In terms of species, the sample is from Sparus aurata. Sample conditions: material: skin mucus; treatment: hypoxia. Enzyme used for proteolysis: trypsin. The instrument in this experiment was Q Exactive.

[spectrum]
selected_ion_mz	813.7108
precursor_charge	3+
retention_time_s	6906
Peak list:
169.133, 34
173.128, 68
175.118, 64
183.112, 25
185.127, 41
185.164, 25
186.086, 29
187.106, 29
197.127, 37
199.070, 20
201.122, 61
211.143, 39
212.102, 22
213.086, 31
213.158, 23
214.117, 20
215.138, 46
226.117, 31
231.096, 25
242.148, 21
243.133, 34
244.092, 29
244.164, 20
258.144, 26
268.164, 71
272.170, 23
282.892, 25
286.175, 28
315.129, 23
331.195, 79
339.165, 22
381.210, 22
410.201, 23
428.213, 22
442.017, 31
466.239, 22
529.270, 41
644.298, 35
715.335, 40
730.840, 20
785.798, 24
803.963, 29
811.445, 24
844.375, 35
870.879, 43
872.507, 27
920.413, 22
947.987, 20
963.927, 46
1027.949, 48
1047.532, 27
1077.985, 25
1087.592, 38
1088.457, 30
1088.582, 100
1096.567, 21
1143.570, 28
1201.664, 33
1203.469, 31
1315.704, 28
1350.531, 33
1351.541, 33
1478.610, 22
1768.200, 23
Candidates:
1. LATVESVFNKFDDEEADEQPR, probability 90%
Explained intensity: 25% | Bond coverage: 11 of 20 | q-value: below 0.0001 | Protein: RNA binding motif protein 25 (RBM25, A0A671YLF9) | Organism: Sparus aurata | Residues the ladder does not order: L1-A2, E5-K10, D12-E14, E18-Q19
Assigned peaks:
y1: 175.118
y2: 272.170
y4: 529.270
y5: 644.298
y6: 715.335
y7: 844.375
y10: 1203.469
y11: 1350.531
y17²⁺: 1027.949
b2: 185.127
b3: 286.175
b3-H2O: 268.164
y11 13C: 1351.541